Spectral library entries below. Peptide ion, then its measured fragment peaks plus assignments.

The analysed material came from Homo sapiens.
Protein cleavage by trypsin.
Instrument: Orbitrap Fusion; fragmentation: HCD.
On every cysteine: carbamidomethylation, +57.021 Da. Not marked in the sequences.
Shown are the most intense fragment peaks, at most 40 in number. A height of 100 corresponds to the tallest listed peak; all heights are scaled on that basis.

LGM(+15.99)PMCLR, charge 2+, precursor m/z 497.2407
70.0661,"26" <Imm-P>
72.0817,"21"
74.0609,"9"
84.0453,"9"
84.0817,"37"
86.0973,"92" <Imm-L/I>
101.0719,"5"
102.0559,"8"
110.0719,"14"
119.0823,"8"
120.0488,"8"
120.0815,"29"
124.0406,"5"
129.1029,"71"
130.0870,"9"
136.0762,"21"
143.1187,"13" <a_2>
147.1132,"19"
159.0925,"5"
171.1136,"17" <b_2>
175.1198,"18" <y_1>
188.0384,"6"
203.1513,"24"
233.1656,"7"
254.1505,"6" <b_3-CH4SO>
267.1503,"11"
276.1729,"6"
318.1505,"8" <b_3>
338.6680,"11" <y_5^2>
380.1866,"11"
448.2376,"8" <y_3>
465.2414,"22" <p-CH4SO^2>
480.2661,"5"
488.2449,"7"
579.2792,"5" <y_4>
676.3298,"100" <y_5>
731.4340,"9"
816.3861,"9" <y_7-CH4SO>
864.4092,"6"
880.3802,"8" <y_7>
Estimated probability: 99%

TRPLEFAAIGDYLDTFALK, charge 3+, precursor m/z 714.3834
157.1340,"5"
175.1199,"17"
211.1453,"6" <PL internal>
227.1037,"11"
229.1200,"4" <LD internal>
233.1662,"13"
260.1985,"9" <y_2>
261.1603,"5"
286.1407,"5" <IGD internal>
314.1726,"8"
331.2373,"7" <y_3>
372.7052,"5" <b_6^2>
374.1727,"10"
408.2250,"19" <b_7^2>
427.2578,"8"
443.7455,"15" <b_8^2>
478.3043,"7" <y_4>
514.3733,"23"
579.3525,"12" <y_5>
597.3407,"13" <b_5>
694.3800,"24" <y_6>
697.4356,"5"
744.4067,"19" <b_6>
787.4470,"6" <a_7>
795.3953,"26"
807.4642,"24" <y_7>
815.4440,"36" <b_7>
858.4872,"19" <a_8>
886.4824,"100" <b_8>
938.6116,"5"
942.4662,"7"
970.5306,"13" <y_8>
971.5486,"13"
999.5705,"10" <b_9>
1085.5549,"17" <y_9>
1124.5658,"4" <y_10-H2O>
1142.5790,"58" <y_10>
1168.5575,"10"
1171.6179,"17" <b_11>
1255.6631,"10" <y_11>
Estimated probability: 99%

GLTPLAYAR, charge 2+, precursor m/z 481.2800
70.0661,"44" <Imm-P>
72.0817,"39"
74.0610,"33" <Imm-T>
84.0453,"17"
86.0973,"90" <Imm-L/I>
101.0717,"11"
110.0720,"17"
120.0814,"31"
129.1029,"14"
136.0761,"11" <Imm-Y>
143.1184,"36" <a_2>
147.1132,"11"
171.1136,"45" <b_2>
175.1198,"27" <y_1>
182.1294,"18"
183.1138,"12"
183.1499,"21" <PL-CO internal>
200.1407,"14"
210.1243,"11"
211.1450,"11" <PL internal>
272.1623,"16" <b_3>
345.7020,"51" <y_6^2>
374.2164,"14"
379.2094,"12"
387.2197,"15" <y_7-H2O^2>
409.2211,"12" <y_3>
445.2544,"50"
471.7810,"16"
472.2827,"16"
507.2686,"19"
544.3226,"19"
584.2843,"14"
593.3427,"37" <y_5>
620.3553,"21"
645.3725,"17"
655.3237,"24"
690.3959,"100" <y_6>
726.3596,"16"
733.4391,"28"
791.4460,"12" <y_7>
Estimated probability: 98%